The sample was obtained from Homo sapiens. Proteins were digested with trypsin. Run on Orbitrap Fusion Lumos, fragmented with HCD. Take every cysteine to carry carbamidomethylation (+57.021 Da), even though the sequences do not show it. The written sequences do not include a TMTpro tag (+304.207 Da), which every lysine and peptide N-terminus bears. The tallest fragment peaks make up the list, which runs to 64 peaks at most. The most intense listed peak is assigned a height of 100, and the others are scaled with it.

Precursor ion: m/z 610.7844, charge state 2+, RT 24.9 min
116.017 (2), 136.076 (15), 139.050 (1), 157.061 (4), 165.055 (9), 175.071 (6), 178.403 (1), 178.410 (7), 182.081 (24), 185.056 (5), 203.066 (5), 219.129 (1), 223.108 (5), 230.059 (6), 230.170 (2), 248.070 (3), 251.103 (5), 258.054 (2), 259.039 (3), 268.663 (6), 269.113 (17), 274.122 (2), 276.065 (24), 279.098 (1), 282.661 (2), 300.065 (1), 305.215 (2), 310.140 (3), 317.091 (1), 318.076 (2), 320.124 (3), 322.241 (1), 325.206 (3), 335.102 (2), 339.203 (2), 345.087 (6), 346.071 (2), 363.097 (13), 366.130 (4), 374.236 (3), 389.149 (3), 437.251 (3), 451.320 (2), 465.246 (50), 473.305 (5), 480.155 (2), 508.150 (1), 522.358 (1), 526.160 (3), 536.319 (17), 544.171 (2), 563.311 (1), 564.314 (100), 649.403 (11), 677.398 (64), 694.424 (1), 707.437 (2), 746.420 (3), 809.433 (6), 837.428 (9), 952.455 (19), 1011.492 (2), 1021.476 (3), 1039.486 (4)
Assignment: CVICDSY, probability 0.99
PTMs: only the fixed ones; Chemical formula: C45[13C]7H82N10[15N]2O17S2; Theoretical neutral mass: 1219.5538 Da; Mass error: +0.4 ppm; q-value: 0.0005; Observed mass: 1219.554 Da; Specificity: one end was not made by the enzyme
Interpreted peaks:
116.017 2 none
136.076 15 imm(Y)
139.050 1 none
157.061 4 none
165.055 9 none
175.071 6 internal-DS-CO
178.403 1 none
178.410 7 none
182.081 24 y1
185.056 5 internal-DS-H2O
203.066 5 internal-DS
219.129 1 none
223.108 5 none
230.059 6 none
230.170 2 none
248.070 3 internal-CD-CO
251.103 5 y2-H2O
258.054 2 none
259.039 3 none
268.663 6 none
269.113 17 y2
274.122 2 internal-IC
276.065 24 internal-CD
279.098 1 none
282.661 2 none
300.065 1 none
305.215 2 cleaved tag
310.140 3 none
317.091 1 none
318.076 2 none
320.124 3 none
322.241 1 none
325.206 3 none
335.102 2 none
339.203 2 none
345.087 6 internal-CDS-H2O
346.071 2 none
363.097 13 internal-CDS
366.130 4 y3-H2O
374.236 3 none
389.149 3 internal-ICD
437.251 3 a1
451.320 2 none
465.246 50 b1
473.305 5 none
480.155 2 none
508.150 1 none
522.358 1 none
526.160 3 y4-H2O
536.319 17 a2
544.171 2 y4
563.311 1 none
564.314 100 b2
649.403 11 a3
677.398 64 b3
694.424 1 none
707.437 2 none
746.420 3 none
809.433 6 a4
837.428 9 b4
952.455 19 b5
1011.492 2 a6
1021.476 3 b6-H2O
1039.486 4 b6